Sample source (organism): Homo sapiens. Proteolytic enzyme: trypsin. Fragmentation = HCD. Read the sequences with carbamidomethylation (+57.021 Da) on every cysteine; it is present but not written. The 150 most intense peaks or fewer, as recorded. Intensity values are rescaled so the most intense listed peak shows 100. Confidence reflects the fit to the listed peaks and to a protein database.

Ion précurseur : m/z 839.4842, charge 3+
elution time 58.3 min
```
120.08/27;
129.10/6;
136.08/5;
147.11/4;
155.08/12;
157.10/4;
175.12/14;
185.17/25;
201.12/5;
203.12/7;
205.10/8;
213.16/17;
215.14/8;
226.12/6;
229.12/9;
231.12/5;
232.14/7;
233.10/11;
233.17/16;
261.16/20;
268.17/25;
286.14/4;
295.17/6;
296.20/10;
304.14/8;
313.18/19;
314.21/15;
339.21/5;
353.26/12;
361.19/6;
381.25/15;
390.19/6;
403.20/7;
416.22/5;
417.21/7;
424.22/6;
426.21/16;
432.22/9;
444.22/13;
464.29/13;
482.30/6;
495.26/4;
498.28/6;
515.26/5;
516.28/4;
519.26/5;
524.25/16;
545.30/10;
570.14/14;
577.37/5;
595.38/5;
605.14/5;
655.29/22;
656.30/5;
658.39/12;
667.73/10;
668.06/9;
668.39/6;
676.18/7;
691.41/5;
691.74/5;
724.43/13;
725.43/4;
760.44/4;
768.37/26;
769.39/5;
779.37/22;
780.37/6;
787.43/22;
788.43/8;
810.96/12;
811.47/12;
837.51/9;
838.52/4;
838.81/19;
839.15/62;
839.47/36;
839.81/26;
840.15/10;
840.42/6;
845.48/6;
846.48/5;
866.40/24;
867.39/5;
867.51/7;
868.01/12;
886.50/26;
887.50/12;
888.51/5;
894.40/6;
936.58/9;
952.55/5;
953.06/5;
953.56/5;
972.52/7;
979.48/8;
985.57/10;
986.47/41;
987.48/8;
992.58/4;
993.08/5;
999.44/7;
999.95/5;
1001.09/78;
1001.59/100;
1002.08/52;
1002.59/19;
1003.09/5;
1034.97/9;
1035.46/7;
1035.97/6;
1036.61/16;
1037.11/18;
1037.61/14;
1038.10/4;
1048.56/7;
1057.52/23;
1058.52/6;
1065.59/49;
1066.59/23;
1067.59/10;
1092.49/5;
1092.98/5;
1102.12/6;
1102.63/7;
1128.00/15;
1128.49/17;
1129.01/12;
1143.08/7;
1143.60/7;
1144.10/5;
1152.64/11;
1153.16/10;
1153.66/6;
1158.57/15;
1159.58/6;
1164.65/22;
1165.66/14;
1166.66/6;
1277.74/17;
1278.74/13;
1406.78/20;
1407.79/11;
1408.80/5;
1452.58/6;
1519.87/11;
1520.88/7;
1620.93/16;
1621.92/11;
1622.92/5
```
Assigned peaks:
| m/z | ion |
|---|---|
| 120.08 | Imm-F |
| 129.10 | y1-H2O+ |
| 136.08 | Imm-Y |
| 147.11 | y1+ |
| 185.17 | a2+ |
| 213.16 | b2+ |
| 226.12 | internal APG |
| 261.16 | y2+ |
| 268.17 | internal PGL |
| 296.20 | b3-H2O+ |
| 304.14 | internal TMA |
| 314.21 | b3+ |
| 339.21 | internal APGL |
| 381.25 | internal PGLI |
| 424.22 | y3+ |
| 482.30 | internal PGLIT |
| 495.26 | y4+ |
| 498.28 | b5-H2O+ |
| 516.28 | b5+ |
| 595.38 | internal PGLITL |
| 760.44 | y13++ |
| 810.96 | y14++ |
| 811.47 | y14++ iso1 |
| 867.51 | y15++ |
| 868.01 | y15++ iso1 |
| 952.55 | y17++ |
| 953.06 | y17++ iso1 |
| 953.56 | y17++ iso2 |
| 992.58 | y18-NH3++ |
| 993.08 | y18-NH3++ iso1 |
| 1001.09 | y18++ |
| 1001.59 | y18++ iso1 |
| 1002.08 | y18++ iso2 |
| 1002.59 | y18++ iso3 |
| 1036.61 | y19++ |
| 1037.11 | y19++ iso1 |
| 1037.61 | y19++ iso2 |
| 1038.10 | y19++ iso3 |
| 1048.56 | y9-NH3+ |
| 1065.59 | y9+ |
| 1066.59 | y9+ iso1 |
| 1067.59 | y9+ iso2 |
| 1102.12 | y20++ |
| 1102.63 | y20++ iso1 |
| 1152.64 | y21++ |
| 1153.16 | y21++ iso1 |
| 1153.66 | y21++ iso2 |
| 1164.65 | y10+ |
| 1165.66 | y10+ iso1 |
| 1166.66 | y10+ iso2 |
| 1277.74 | y11+ |
| 1278.74 | y11+ iso1 |
| 1406.78 | y12+ |
| 1407.79 | y12+ iso1 |
| 1408.80 | y12+ iso2 |
| 1519.87 | y13+ |
| 1520.88 | y13+ iso1 |
| 1620.93 | y14+ |
| 1621.92 | y14+ iso1 |
| 1622.92 | y14+ iso2 |
Peptide candidates:
  VLTMAPGLITLEIVPFRVAAYNK (0.99)
PTMs: none; Monoisotopic mass: 2515.4236 Da; Intensity explained: 47%; Protein: Bifunctional 3'-phosphoadenosine 5'-phosphosulfate synthase 1 (PAPSS1, O43252); Residues: 545-567; Species: Homo sapiens; Measured neutral mass: 2515.431 Da